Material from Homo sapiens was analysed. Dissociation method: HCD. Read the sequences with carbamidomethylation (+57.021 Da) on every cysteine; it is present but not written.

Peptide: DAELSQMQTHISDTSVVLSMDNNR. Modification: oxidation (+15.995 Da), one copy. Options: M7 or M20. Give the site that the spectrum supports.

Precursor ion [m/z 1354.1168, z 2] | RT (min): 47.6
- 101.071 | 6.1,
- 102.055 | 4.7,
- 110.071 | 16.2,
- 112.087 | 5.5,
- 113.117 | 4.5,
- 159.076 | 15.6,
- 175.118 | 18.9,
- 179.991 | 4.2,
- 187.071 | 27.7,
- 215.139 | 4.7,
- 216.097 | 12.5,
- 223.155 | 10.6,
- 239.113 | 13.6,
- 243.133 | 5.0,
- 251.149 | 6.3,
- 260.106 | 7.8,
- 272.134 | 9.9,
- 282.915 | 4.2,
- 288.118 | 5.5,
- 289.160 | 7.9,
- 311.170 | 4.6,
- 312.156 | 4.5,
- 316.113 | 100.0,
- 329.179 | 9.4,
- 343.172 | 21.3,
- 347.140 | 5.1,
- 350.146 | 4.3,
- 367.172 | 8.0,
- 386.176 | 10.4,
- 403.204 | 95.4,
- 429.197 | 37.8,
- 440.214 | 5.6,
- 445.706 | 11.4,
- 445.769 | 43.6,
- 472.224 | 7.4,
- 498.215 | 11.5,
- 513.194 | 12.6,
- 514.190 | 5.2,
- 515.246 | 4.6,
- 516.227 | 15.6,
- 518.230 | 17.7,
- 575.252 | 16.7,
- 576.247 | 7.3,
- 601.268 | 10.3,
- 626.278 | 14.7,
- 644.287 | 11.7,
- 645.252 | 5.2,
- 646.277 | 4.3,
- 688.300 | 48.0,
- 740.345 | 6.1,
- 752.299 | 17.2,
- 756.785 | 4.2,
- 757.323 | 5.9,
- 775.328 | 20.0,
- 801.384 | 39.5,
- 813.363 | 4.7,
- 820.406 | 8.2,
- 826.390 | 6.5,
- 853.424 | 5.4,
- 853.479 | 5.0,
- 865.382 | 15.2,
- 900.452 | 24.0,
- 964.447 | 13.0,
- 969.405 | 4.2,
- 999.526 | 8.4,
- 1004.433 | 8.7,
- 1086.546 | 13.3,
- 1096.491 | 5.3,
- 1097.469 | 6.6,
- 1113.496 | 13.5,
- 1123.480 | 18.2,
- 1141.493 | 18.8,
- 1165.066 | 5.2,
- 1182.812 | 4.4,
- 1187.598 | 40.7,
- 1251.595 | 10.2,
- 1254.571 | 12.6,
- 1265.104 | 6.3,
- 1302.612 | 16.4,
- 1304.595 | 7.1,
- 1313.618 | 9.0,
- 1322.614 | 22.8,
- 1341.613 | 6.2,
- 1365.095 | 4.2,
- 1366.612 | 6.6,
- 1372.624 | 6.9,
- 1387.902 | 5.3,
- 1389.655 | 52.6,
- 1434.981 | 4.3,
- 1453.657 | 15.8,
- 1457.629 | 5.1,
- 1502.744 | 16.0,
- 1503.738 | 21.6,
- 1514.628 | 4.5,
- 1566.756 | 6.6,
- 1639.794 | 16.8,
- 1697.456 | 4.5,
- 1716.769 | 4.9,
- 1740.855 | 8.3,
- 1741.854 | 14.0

The site is M20: DAELSQMQTHISDTSVVLSM[Oxidation]DNNR. Putting the modification on M20 matches y6 at 752.299, b7 at 775.328 and b10 at 1141.493; putting it on M7 does not.

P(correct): 99%
Identified fragments:
| m/z | ion |
|---|---|
| 101.071 | Imm-Q |
| 102.055 | Imm-E |
| 110.071 | Imm-H |
| 112.087 | Imm-R-NH3 |
| 159.076 | a2 |
| 175.118 | y1 |
| 187.071 | b2 |
| 215.139 | internal EL-CO |
| 216.097 | internal SQ |
| 223.155 | internal HI-CO |
| 239.113 | internal TH |
| 243.133 | internal EL |
| 251.149 | internal HI |
| 260.106 | internal QM |
| 272.134 | y2-NH3 |
| 288.118 | a3 |
| 289.160 | y2 |
| 311.170 | internal LSQ-H2O |
| 316.113 | b3 |
| 329.179 | internal LSQ |
| 347.140 | internal SQM |
| 367.172 | internal QTH |
| 386.176 | y3-NH3 |
| 403.204 | y3 |
| 429.197 | b4 |
| 498.215 | b5-H2O |
| 516.227 | b5 |
| 518.230 | y4 |
| 601.268 | y5-CH4SO |
| 626.278 | b6-H2O |
| 644.287 | b6 |
| 688.300 | y6-CH4SO |
| 752.299 | y6 |
| 757.323 | b7-H2O |
| 775.328 | b7 |
| 801.384 | y7-CH4SO |
| 865.382 | y7 |
| 900.452 | y8-CH4SO |
| 964.447 | y8 |
| 999.526 | y9-CH4SO |
| 1004.433 | b9 |
| 1086.546 | y10-CH4SO |
| 1113.496 | a10 |
| 1123.480 | b10-H2O |
| 1141.493 | b10 |
| 1187.598 | y11-CH4SO |
| 1251.595 | y11 |
| 1254.571 | b11 |
| 1313.618 | a12 |
| 1341.613 | b12 |
| 1366.612 | y12 |
| 1389.655 | y13-CH4SO |
| 1453.657 | y13 |
| 1502.744 | y14-CH4SO |
| 1503.738 | y14-CH4SO M+1 |
| 1639.794 | y15-CH4SO |
| 1740.855 | y16-CH4SO |
| 1741.854 | y16-CH4SO M+1 |